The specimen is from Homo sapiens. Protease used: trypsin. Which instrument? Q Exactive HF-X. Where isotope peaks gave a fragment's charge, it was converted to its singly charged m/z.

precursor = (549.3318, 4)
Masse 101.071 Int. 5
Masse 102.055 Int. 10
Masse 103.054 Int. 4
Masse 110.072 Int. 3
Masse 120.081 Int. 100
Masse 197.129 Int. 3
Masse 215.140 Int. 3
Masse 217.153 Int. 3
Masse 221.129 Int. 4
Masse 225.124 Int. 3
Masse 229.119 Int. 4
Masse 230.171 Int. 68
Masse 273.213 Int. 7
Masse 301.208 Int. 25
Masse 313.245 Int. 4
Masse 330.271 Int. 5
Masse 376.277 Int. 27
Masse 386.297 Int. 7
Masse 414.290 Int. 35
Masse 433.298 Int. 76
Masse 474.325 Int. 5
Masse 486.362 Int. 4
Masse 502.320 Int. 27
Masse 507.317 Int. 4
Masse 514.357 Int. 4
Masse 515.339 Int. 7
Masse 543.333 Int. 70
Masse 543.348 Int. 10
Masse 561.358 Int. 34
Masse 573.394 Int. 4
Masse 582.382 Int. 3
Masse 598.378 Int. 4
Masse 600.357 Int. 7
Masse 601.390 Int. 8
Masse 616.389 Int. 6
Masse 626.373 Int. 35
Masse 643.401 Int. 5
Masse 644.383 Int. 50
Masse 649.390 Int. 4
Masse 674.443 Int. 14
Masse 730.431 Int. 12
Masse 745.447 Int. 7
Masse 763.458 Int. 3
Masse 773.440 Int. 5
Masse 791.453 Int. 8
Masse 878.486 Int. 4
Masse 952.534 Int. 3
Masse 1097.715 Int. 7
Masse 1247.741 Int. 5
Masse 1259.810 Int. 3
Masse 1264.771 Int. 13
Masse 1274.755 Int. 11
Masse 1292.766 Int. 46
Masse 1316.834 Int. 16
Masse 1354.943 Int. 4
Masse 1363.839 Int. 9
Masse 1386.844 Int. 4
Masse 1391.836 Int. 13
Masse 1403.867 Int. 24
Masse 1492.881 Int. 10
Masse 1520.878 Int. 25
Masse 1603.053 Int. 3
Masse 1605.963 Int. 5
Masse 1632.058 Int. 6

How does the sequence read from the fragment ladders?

A neutral mass of 2193.298 Da follows from the precursor at m/z 549.3318 with charge 4+.

The y ions, taken from the C-terminus, build up from water plus a proton (19.018):
y1 376.277: +357.259 = K(+229.16)
y2 433.298: +57.021 = G
y3 561.358: +128.060 = Q
y4 674.443: +113.085 = L/I
y 1259.810: +585.367 = a gap, left open
y 1316.834: +57.024 = G
y 1403.867: +87.033 = S
Subtracting the last y ion from MH+: 790.44 = a gap, left open

b ladder, starting at 1.007 for a proton, read from the N-terminus:
b1 301.208: +300.201 = A with the terminal +229.16
b2 414.290: +113.082 = L/I
b3 543.333: +129.043 = E
b4 644.383: +101.050 = T
b5 791.453: +147.070 = F
b6 878.486: +87.033 = S
b8 1292.766: +414.280 = possibly G + K(+229.16)
b9 1391.836: +99.070 = V
b10 1520.878: +129.042 = E

Joining the ladders at b 1292.766 and y 1259.810: 357.26 = K(+229.16)

Matched to [TMT6plex]-AIETFSGK[TMT6plex]VELQGK[TMT6plex], 2193.298 Da calc. Note that the steps do not separate L from I.

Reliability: high
Ions assigned: immonium Q at 101.071, immonium E at 102.055, immonium F at 120.081, y2++ at 217.153, int(VE) at 229.119, tag ion at 230.171, a1 at 273.213, b1 at 301.208, y1 at 376.277, a2 at 386.297, b2 at 414.290, y2 at 433.298, int(SGK[TMT6plex]) at 502.320, int(GK[TMT6plex]V) at 514.357, a3 at 515.339, b3 at 543.333, y3-H2O at 543.348, y3 at 561.358, int(SGK[TMT6plex]V) at 601.390, a4 at 616.389, b4-H2O at 626.373, int(GK[TMT6plex]VE) at 643.401, b4 at 644.383, int(FSGK[TMT6plex]) at 649.390, y4 at 674.443, a5 at 763.458, b5-H2O at 773.440, b5 at 791.453, b6 at 878.486, y7 at 1259.810, a8 at 1264.771, b8-H2O at 1274.755, b8 at 1292.766, y8 at 1316.834, a9 at 1363.839, y9-NH3 at 1386.844, b9 at 1391.836, y9 at 1403.867, a10 at 1492.881, b10 at 1520.878